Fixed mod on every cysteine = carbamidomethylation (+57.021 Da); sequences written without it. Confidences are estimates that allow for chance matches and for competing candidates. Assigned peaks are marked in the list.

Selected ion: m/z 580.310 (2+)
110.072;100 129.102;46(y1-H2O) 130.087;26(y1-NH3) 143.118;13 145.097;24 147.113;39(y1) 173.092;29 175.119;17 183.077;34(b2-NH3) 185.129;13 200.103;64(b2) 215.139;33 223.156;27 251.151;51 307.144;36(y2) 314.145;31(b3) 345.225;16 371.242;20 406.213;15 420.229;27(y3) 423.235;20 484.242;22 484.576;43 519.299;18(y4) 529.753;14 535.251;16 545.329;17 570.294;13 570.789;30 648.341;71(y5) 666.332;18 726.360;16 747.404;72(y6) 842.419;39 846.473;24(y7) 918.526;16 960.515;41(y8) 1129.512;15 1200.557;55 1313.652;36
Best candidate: AQNVVEVLCK
Certainty: 99%
Calculated monoisotopic mass: 1158.6067 Da; Intensity explained: 42%; Bond coverage: 8 of 9; Precursor neutral mass: 1158.605 Da

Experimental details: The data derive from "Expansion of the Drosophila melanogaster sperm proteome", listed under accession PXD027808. Source species: Drosophila melanogaster. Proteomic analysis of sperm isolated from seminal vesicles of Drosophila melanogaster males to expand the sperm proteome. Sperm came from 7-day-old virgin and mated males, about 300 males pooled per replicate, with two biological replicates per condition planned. Sample details: strain: w1118; material: sperm from seminal vesicles; time: 7 days old; medium: cornmeal medium. The digesting enzyme was trypsin. Mass spectrometer: Q Exactive.